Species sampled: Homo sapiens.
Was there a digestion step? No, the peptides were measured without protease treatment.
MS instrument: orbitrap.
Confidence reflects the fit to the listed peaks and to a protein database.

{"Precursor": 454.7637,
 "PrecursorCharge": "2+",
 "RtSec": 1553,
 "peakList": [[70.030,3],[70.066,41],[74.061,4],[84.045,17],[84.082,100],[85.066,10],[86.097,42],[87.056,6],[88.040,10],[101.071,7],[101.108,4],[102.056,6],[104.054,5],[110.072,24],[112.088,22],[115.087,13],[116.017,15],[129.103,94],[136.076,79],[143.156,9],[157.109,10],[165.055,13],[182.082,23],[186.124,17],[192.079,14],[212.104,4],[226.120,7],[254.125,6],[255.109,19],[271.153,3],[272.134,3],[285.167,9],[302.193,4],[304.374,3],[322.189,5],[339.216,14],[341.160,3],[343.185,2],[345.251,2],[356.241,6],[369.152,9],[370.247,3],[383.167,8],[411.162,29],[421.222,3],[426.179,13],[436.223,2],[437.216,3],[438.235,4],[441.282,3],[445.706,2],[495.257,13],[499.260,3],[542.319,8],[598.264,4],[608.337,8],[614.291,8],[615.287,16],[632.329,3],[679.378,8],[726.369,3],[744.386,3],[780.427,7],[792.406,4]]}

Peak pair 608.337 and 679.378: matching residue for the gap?
Delta = 71.041; match: alanine (A) (residue mass 71.037).

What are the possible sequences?
KTAIGKAGY
Confidence: secure, 99%
Lower-ranked matches: -

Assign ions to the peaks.
182.082 is y1; 438.235 is y4; 495.257 is y5; 608.337 is y6; 679.378 is y7; 780.427 is y8; 101.108 is a1; 370.247 is int AIGK; 74.061 is immonium T; 84.082 is immonium K-NH3; 86.097 is immonium L/I; 136.076 is immonium Y

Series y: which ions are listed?
y1, y4, y5, y6, y7 and y8.